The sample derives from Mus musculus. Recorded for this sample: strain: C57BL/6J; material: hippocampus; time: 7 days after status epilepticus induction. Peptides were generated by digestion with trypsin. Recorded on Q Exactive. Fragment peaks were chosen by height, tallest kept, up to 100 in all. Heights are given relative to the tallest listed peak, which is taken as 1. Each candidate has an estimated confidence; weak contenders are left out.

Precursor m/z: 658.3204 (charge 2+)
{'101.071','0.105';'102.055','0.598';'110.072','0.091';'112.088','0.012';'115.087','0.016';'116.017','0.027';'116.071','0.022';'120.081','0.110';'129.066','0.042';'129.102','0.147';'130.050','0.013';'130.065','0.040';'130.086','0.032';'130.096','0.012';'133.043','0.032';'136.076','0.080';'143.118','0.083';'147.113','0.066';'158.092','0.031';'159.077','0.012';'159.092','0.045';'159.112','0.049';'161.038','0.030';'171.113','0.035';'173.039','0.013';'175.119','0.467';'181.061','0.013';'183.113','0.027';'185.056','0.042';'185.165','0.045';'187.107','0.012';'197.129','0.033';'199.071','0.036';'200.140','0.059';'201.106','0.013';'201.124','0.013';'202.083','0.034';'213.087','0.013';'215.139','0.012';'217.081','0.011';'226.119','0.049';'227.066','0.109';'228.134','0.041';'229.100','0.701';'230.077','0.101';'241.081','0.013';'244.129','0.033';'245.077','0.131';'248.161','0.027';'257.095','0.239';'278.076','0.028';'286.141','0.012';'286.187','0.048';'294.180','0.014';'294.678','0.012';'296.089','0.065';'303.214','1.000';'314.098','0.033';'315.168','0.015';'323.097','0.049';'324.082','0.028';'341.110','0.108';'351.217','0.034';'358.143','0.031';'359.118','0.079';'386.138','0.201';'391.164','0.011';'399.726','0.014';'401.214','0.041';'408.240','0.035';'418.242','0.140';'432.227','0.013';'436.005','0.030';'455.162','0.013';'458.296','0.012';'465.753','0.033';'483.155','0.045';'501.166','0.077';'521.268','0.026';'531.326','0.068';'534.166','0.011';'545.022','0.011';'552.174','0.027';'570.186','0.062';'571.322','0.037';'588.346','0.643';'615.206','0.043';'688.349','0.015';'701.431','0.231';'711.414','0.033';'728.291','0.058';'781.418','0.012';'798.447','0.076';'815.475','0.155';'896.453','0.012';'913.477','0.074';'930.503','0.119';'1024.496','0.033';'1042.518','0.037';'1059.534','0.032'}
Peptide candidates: {"C(pyrocam)LEDNLGIDKR": "favoured, 75%", "none of these": "outside chance, 25%"}
Marked peaks:
mz,ion
175.119,y1
303.214,y2
418.242,y3
531.326,y4
588.346,y5
294.678,y5 2+
701.431,y6
351.217,y6 2+
815.475,y7
408.240,y7 2+
930.503,y8
465.753,y8 2+
1059.534,y9
257.095,b2
386.138,b3
501.166,b4
615.206,b5
728.291,b6
158.092,y1-NH3
286.187,y2-NH3
401.214,y3-NH3
571.322,y5-NH3
798.447,y7-NH3
399.726,y7-NH3 2+
913.477,y8-NH3
1042.518,y9-NH3
521.268,y9-H2O 2+
483.155,b4-H2O
116.017,a1
229.100,a2
358.143,a3
143.118,internal LG-CO
171.113,internal LG
200.140,internal NL-CO
202.083,internal DN-CO
217.081,internal ED-CO
227.066,internal ED-H2O
228.134,internal NL
230.077,internal DN
244.129,internal DK
245.077,internal ED
286.141,internal GID
341.110,internal EDN-H2O
359.118,internal EDN
102.055,immonium E
112.088,immonium R-NH3